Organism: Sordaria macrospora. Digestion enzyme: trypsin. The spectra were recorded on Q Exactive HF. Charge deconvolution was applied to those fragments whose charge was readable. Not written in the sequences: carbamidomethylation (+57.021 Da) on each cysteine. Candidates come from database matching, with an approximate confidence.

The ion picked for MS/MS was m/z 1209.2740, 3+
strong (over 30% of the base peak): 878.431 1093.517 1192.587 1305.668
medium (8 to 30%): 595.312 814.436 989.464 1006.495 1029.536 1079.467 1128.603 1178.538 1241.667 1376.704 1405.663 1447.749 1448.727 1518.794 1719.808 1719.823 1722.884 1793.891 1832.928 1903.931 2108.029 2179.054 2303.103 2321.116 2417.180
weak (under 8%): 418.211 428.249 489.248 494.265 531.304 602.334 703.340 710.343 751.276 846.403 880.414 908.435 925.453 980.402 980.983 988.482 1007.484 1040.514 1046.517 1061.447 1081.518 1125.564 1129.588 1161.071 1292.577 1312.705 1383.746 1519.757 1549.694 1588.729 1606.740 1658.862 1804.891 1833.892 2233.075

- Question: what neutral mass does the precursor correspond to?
  3624.800 Da = 3 × (m/z − 1.00728).

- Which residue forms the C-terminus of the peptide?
  K = lysine.

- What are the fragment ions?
  y4 494.265
y5 +T 595.312
y6 +D 710.343
y8 +PA 878.431
y9 +Q 1006.495
y10 +S 1093.517
y11 +V 1192.587
y12 +I 1305.668
y13 +A 1376.704
y14 +A 1447.749
y15 +A 1518.794
y17 +GF 1722.884
y18 +A 1793.891
b9 980.402
b10 +V 1079.467
b11 +V 1178.538
b12 +N 1292.577
b13 +L 1405.663
b13^2+ 703.340
b15 +GS 1549.694
b16 +G 1606.740
b17 +L 1719.823
b18 +I 1832.928
b19 +A 1903.931
b20^2+ +G 980.983
b21 +F 2108.029
b22 +A 2179.054
b23^2+ +A 1125.564
b24 +A 2321.116
b24^2+ 1161.071
y8-64 814.436
y9-18 988.482
y9-17 989.464
y12-64 1241.667
y13-64 1312.705
y14-64 1383.746
b10-18 1061.447
b16-18 1588.729
b18-17^2+ 908.435
b22-17^2+ 1081.518
b23-17 2233.075
b24-18 2303.103
b25-17 2417.180
internal-QTVV 428.249

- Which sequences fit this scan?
  1. KDM(ox)SDSAQTVVNLGSGLIAGFAAAIVSQPADTM(ox)LSK - near certain

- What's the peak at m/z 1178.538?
  m/z 1178.538 is identified as b11, representing the first 11 residues (KDMSDSAQTVV), charge 1+.